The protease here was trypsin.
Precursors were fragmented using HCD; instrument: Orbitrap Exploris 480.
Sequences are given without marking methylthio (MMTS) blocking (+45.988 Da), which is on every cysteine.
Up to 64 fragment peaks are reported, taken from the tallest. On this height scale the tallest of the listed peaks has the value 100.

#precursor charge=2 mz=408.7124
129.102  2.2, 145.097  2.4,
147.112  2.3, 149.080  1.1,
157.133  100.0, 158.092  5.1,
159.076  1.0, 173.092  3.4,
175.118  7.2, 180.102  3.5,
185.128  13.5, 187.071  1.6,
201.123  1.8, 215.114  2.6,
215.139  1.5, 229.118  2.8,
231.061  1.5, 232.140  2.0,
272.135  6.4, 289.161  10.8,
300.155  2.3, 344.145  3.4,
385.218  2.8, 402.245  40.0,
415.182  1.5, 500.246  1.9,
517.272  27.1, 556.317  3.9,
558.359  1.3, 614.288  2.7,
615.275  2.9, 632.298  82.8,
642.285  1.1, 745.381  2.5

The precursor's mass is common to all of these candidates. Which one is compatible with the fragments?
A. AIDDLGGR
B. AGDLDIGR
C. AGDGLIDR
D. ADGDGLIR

Option A.

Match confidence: high, 99%
Peaks accounted for: a2 at 157.13, y1-NH3 at 158.09, y1 at 175.12, b2 at 185.13, ID-CO internal at 201.12, y2-NH3 at 215.11, ID internal at 229.12, DD internal at 231.06, y2 at 232.14, y3-NH3 at 272.14, y3 at 289.16, b3 at 300.16, IDD internal at 344.15, y4-NH3 at 385.22, y4 at 402.25, b4 at 415.18, y5-NH3 at 500.25, y5 at 517.27, y6-H2O at 614.29, y6-NH3 at 615.28, y6 at 632.30, y7 at 745.38